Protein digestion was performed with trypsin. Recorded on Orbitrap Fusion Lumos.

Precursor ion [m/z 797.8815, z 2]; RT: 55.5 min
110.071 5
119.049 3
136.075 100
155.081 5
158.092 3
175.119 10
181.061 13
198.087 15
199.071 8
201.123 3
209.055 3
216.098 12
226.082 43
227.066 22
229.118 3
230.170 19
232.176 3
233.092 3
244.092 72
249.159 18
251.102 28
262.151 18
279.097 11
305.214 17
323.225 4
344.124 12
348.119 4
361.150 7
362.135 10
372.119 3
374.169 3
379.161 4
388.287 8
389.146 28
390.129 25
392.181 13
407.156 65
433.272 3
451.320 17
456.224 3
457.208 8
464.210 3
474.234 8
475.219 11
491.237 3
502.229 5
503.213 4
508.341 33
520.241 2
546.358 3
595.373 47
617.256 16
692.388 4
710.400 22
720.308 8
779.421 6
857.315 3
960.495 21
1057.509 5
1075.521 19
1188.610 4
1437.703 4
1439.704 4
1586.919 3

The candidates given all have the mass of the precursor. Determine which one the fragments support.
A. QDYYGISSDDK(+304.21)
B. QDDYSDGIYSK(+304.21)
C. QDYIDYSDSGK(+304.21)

C - QDYIDYSDSGK(+304.21). b and y ions matched: 4 for A, 2 for B and 10 for C.

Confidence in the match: almost certain
Fragment assignments: y1 at 451.320, y2 at 508.341, y3 at 595.373, y4 at 710.400, y6 at 960.495, y7 at 1075.521, y8 at 1188.610, b2 at 244.092, b3 at 407.156, b4 at 520.241, y4-H2O at 692.388, y5-H2O at 779.421, y7-H2O at 1057.509, b2-H2O at 226.082, b2-NH3 at 227.066, b3-H2O at 389.146, b3-NH3 at 390.129, b4-H2O at 502.229, b4-NH3 at 503.213, b5-H2O at 617.256, a2 at 216.098, a3 at 379.161, int. ID-CO at 201.123, int. ID at 229.118, int. YS-H2O at 233.092, int. YS at 251.102, int. DY at 279.097, int. DYI at 392.181, imm Y at 136.075, tag ion at 305.214